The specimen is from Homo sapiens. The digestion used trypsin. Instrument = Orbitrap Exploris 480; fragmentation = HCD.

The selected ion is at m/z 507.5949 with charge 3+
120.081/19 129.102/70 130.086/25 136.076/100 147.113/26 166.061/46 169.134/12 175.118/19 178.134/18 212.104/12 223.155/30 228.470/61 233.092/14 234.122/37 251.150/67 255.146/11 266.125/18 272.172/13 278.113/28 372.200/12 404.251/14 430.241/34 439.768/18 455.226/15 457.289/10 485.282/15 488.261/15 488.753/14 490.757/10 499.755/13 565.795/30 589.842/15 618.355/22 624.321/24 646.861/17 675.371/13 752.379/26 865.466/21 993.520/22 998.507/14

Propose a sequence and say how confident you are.
YNLHQIQGHSAPR (firm)

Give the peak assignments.
mz,ion
175.118,y1
272.172,y2
430.241,y4
624.321,y6
752.379,y7
865.466,y8
993.520,y9
565.795,y10^2
278.113,b2
255.146,y2-NH3
488.261,y9-H2O^2
488.753,y9-NH3^2
136.076,imm. Y

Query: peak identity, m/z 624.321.
At m/z 624.321: y6, corresponding to the last 6 residues (GHSAPR), charge 1+.

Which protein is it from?
RNA/RNP complex-1-interacting phosphatase (DUSP11, O75319), residues 239 to 251.

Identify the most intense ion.
For m/z 136.076, the assignment is imm. Y: the immonium ion of tyrosine.